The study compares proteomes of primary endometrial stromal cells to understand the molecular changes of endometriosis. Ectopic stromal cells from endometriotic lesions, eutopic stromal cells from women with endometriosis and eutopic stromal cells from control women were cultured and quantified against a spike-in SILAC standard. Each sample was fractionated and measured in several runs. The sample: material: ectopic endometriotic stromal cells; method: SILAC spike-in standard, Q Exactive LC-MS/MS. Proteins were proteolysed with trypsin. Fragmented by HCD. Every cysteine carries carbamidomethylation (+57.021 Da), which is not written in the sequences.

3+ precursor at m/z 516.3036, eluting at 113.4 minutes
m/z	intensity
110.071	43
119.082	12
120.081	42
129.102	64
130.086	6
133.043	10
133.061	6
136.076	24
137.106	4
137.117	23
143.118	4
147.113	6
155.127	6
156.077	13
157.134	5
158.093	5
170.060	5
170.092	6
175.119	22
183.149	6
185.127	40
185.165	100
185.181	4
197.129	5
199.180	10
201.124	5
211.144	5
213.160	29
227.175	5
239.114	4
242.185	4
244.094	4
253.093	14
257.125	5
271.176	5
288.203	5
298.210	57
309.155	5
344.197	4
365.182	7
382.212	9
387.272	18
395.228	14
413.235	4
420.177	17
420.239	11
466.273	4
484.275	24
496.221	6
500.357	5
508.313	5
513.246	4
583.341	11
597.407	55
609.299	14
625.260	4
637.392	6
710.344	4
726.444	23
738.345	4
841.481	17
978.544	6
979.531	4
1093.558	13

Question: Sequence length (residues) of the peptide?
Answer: 13 residues.

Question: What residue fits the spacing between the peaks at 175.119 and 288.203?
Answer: Spacing 113.084 -> leucine or isoleucine (L/I), residue mass 113.084.

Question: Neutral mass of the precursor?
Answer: 1545.889 Da, which is the difference m/z − 1.00728 multiplied by 3.

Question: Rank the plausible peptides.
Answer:
* LVIKDHDEPIVLR	confident

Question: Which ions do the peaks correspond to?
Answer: 185.165 is a2; 597.407 is y5; 110.071 is immonium H; 213.160 is b2; 726.444 is y6; 175.119 is y1; 387.272 is y3; 841.481 is y7; 1093.558 is y9; 978.544 is y8; 500.357 is y4; 271.176 is y2-NH3; 158.093 is y1-NH3; 288.203 is y2

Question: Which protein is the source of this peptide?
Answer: Cell migration-inducing and hyaluronan-binding protein (CEMIP, Q8WUJ3), residues 83 to 95.